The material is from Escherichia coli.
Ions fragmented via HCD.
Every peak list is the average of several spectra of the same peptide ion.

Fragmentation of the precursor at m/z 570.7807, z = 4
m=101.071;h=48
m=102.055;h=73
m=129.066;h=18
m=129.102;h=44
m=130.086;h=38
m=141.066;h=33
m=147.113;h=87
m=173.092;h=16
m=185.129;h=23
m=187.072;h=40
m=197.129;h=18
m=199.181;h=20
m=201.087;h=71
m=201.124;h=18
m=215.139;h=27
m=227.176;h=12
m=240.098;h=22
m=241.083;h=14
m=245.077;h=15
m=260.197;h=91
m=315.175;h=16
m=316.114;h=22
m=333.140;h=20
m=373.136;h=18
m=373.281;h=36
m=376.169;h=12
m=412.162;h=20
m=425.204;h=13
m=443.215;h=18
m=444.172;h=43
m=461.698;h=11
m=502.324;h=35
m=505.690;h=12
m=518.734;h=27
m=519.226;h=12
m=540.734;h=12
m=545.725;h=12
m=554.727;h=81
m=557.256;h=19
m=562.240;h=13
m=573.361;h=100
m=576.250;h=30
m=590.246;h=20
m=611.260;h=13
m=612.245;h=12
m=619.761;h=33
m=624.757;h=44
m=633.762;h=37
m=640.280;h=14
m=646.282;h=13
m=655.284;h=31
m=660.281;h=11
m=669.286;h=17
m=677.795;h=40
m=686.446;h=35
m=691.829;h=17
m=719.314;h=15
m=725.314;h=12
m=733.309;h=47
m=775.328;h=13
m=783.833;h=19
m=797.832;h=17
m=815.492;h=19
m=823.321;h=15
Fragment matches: y1 147.11, y2 260.20, y3 373.28, y4 502.32, y5 573.36, y6 686.45, y7 815.49, b2 187.07, b3 316.11, b4 444.17, b5 557.26, b7 823.32, y1-18 129.10, y1-17 130.09, int DEQ 373.14, int ELAE 443.22, imm Q 101.07, imm E 102.06
Call: ADEQILDIGDASAQELAEILK plus a potassium ion in place of a proton (+37.956 Da), site not determined
Posterior probability: 99%
From protein: Phosphoglycerate kinase (pgk, P0A799); Location: 279-299; Protein's organism: Escherichia coli